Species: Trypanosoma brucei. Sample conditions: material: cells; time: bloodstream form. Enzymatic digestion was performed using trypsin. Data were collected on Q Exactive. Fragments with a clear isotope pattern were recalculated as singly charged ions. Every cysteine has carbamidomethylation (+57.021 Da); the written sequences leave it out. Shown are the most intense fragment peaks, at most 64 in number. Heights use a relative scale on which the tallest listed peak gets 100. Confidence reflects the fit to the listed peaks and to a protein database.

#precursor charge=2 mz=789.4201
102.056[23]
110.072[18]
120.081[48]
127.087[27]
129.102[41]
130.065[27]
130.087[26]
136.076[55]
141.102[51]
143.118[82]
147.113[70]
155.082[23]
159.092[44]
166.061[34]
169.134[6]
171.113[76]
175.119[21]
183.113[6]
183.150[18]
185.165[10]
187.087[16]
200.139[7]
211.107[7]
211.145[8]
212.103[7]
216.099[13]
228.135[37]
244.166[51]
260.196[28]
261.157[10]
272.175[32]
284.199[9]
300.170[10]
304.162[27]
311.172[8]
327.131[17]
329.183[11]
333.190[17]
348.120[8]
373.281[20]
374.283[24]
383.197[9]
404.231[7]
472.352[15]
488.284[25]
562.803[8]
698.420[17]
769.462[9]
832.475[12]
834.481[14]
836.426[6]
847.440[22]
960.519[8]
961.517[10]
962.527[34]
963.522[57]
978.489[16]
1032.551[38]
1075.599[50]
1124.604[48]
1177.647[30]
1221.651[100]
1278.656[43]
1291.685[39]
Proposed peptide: LWGPPEEAPLPFPK [99%]
Calculated mass: 1576.8290 Da
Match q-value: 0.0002
Neutral mass: 1576.826 Da
Residues the ladder does not order: L1-W2, P5-E7, P9-L10, P11-F12
Peak identities: 1221.651 y11, 147.113 y1, 244.166 y2, 1124.604 y10, 120.081 imm(F), 159.092 imm(W), 1278.656 y12, 129.102 y1-H2O, 272.175 a2, 130.087 y1-NH3, 488.284 y4, 102.056 imm(E), 698.420 y6, 300.170 b2, 769.462 y7, 562.803 y10++